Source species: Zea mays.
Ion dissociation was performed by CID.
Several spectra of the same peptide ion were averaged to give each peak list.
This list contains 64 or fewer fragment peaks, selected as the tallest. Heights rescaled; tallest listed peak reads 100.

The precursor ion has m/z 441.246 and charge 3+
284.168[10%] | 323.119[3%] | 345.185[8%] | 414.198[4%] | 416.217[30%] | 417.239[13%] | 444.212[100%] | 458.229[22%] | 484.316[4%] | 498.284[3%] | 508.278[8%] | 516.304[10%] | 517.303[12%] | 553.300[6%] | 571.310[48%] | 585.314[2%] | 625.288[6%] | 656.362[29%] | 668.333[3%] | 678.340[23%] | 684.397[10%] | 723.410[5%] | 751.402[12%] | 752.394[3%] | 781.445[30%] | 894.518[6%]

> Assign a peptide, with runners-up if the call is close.
* RESAPPIISSHK, probability 0.99

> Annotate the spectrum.
b4 (444.212), y5 (571.310), a4 (416.217), y7 (781.445), y4 (458.229), b7 (751.402), y6 (684.397), y2 (284.168), a3 (345.185), y5-H2O (553.300), a7 (723.410), b7 13C (752.394), internal-PIISS (498.284)

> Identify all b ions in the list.
b4 and b7.

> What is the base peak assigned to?
m/z 444.212 is due to b4, that is, the first 4 residues (RESA), charge 1+.

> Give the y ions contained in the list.
y2, y4, y5, y6 and y7.

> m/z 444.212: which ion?
The annotation at m/z 444.212 is b4, which stands for the first 4 residues (RESA), charge 1+.